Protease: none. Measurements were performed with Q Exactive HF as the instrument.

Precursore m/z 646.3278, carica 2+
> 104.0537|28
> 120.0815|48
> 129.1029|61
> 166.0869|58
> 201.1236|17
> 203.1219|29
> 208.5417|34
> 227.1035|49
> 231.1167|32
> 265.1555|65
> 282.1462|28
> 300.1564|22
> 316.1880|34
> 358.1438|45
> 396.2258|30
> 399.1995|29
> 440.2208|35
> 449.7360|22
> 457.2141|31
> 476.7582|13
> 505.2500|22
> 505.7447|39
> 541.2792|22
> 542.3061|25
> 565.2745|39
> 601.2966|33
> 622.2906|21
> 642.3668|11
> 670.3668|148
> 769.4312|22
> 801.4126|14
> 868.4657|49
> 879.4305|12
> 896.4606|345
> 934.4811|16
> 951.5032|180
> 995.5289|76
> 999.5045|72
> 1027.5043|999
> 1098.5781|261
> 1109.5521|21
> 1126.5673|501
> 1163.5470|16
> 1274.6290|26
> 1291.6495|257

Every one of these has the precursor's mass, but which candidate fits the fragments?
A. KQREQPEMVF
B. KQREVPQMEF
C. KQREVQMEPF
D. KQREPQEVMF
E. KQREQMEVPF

A - KQREQPEMVF. The matched b and y ions number 9 for A, 4 for B, 5 for C, 6 for D and 7 for E.

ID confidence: confident
Ion assignments:
y_1+ +F 166.0869
y_2+ +V 265.1555
y_5+ +PEM 622.2906
y_9+ 1163.5470
b_4+ 542.3061
b_5+ +Q 670.3668
b_7+ +PE 896.4606
b_8+ +M 1027.5043
b_9+ +V 1126.5673
b_7-NH3+ 879.4305
b_7-NH3++ 440.2208
b_8-H2O++ 505.2500
b_8-NH3++ 505.7447
b_9-NH3+ 1109.5521
a_5+ 642.3668
a_7+ 868.4657
a_8+ 999.5045
a_9+ 1098.5781
prec+ 1291.6495
MV-CO internal 203.1219
PE internal 227.1035
MV internal 231.1167
PEM internal 358.1438
PEMV internal 457.2141
Imm-M 104.0537
Imm-F 120.0815